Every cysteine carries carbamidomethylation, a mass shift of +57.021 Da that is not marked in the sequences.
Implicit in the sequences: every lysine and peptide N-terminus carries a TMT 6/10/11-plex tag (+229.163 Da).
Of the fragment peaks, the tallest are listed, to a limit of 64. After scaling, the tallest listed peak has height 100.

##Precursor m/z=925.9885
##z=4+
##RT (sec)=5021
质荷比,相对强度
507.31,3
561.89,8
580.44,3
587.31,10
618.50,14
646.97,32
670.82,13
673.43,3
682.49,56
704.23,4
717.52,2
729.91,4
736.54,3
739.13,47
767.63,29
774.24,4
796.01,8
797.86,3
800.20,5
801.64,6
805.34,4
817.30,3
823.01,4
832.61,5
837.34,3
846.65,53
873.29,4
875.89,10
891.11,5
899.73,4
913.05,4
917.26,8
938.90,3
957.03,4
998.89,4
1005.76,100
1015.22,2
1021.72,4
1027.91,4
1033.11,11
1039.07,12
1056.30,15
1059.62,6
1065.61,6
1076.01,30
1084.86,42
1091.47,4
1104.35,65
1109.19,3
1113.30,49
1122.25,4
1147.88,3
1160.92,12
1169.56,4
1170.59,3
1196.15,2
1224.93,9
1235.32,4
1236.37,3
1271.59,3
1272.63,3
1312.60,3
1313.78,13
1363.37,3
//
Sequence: FGQAATMEGIGAIGGTPPAFNRPAPGAEFAPNK [0.99]
PTMs: only the fixed ones
Elemental formula: C161[13C]8H260N42[15N]2O47S
Precursor mass error: +0.3 ppm
Intensity explained: 67%
Cleavages seen: 11 of 32
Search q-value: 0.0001
Source protein: Non-POU domain-containing octamer-binding protein (Nono, Q99K48)
Residues: 437-469
Peak annotations:
  587.31 y3 +PNK
  957.03 y16 2+
  1005.76 y17 2+ +P
  670.82 y17 3+
  1056.30 y18 2+ +T
  1084.86 y19 2+ +G
  1113.30 y20 2+ +G
  1169.56 y21 2+ +I
  1065.61 b8
  618.50 b10 2+ +GI
  646.97 b11 2+ +G
  682.49 b12 2+ +A
  739.13 b13 2+ +I
  767.63 b14 2+ +G
  796.01 b15 2+ +G
  846.65 b16 2+ +T
  1271.59 b24 2+
  1076.01 y19-NH3 2+ or y19-H2O 2+
  1160.92 y21-H2O 2+ or y21-NH3 2+
  1224.93 y23-H2O 2+ or y23-NH3 2+

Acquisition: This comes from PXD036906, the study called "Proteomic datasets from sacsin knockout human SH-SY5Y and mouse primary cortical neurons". This sample is of Mus musculus origin. Digestion: trypsin. The spectra were recorded with CID fragmentation. Fragments were measured at unit resolution, so match them within 0.5 m/z.